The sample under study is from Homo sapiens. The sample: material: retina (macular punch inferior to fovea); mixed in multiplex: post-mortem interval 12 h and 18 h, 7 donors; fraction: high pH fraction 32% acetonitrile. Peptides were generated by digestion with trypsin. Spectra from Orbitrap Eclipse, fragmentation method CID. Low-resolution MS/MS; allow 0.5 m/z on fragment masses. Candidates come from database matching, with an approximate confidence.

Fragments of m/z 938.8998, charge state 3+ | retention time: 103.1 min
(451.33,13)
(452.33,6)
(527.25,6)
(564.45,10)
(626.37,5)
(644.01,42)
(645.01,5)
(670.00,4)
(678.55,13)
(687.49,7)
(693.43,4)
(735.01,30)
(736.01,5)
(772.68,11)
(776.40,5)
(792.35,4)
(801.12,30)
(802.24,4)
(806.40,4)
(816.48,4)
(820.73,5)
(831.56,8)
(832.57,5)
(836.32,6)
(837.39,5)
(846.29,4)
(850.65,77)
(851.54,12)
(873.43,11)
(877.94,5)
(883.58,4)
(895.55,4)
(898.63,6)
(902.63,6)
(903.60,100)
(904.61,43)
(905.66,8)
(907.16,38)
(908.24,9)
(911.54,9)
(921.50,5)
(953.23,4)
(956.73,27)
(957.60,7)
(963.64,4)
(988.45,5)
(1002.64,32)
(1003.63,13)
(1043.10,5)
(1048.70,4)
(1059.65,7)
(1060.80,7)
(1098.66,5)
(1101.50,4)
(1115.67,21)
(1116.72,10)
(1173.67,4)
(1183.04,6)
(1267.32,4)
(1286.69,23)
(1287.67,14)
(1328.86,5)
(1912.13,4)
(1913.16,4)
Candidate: [TMTpro]-PSTLQVENISIGGVLVPLELK[TMTpro]
ID confidence: 0.99
PTMs: a TMTpro tag on the N-terminus and a TMTpro tag on K21; Theoretical neutral mass: 2813.6763 Da; Matched intensity: 76%; Bond coverage: 15 of 20; From protein: CB1 cannabinoid receptor-interacting protein 1 (CNRIP1, Q96F85); Organism: Homo sapiens; Observed mass: 2813.678 Da
Interpreted peaks:
451.33 → y1
564.45 → y2
644.01 → b9^2
678.55 → b10-18^2
687.49 → b10^2
693.43 → y3
735.01 → b11-18^2
772.68 → b12^2
801.12 → b13^2
806.40 → y4
831.56 → b5
832.57 → b5 M+1
850.65 → b14^2
903.60 → y5
904.61 → y5 M+1
907.16 → b15^2
956.73 → b16^2
1002.64 → y6
1003.63 → y6 M+1
1059.65 → b7
1098.66 → y7-17
1115.67 → y7
1116.72 → y7 M+1
1173.67 → b8
1286.69 → b9
1287.67 → b9 M+1
1328.86 → y10
1912.13 → b16
1913.16 → b16 M+1